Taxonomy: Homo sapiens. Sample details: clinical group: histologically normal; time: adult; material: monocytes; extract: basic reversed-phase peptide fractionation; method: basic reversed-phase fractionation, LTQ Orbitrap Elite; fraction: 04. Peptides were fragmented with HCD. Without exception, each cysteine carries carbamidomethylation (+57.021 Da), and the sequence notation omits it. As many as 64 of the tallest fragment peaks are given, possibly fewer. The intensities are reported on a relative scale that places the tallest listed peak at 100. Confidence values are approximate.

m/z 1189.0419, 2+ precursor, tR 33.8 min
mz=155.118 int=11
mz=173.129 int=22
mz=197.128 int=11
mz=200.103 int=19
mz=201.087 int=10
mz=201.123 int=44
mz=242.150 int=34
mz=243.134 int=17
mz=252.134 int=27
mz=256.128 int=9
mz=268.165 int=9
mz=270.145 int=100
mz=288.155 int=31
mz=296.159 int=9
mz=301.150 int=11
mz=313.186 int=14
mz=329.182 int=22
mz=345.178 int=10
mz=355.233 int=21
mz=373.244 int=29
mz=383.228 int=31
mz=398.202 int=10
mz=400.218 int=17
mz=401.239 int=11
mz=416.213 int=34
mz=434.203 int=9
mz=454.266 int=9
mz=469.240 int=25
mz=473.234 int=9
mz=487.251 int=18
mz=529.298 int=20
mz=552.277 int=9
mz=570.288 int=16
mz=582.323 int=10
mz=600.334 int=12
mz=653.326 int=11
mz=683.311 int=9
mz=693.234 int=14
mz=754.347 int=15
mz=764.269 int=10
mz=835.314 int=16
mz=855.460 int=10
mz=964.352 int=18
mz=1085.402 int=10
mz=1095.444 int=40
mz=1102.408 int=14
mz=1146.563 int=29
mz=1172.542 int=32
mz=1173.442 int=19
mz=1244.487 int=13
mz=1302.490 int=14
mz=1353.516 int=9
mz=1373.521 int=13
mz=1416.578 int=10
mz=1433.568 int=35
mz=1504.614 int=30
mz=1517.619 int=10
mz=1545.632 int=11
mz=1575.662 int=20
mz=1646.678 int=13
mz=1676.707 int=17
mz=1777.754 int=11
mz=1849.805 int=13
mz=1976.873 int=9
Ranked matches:
* ISSIQATTAAGSGHPTSCCSAAEI, probability 90%
Modifications: only the fixed ones
Elemental formula: C95H157N29O38S2
Order not shown by the fragments: I1-S2, G11-H14, P15-I24
Peak assignments:
1095.444: y(10)
1433.568: y(14)
1504.614: y(15)
1575.662: y(16)
1676.707: y(17)
1777.754: y(18)
201.123: b(2)
288.155: b(3)
401.239: b(4)
529.298: b(5)
600.334: b(6)
243.134: y(2)-H2O
270.145: b(3)-H2O
383.228: b(4)-H2O
582.323: b(6)-H2O
855.460: b(9)-H2O
173.129: a(2)
373.244: a(4)
200.103: int(AAG)
301.150: int(QAT)
313.186: int(IQA)
329.182: int(SIQ)
345.178: int(ATTA)
400.218: int(SIQA)
416.213: int(SSIQ)
693.234: int(PTSCCS)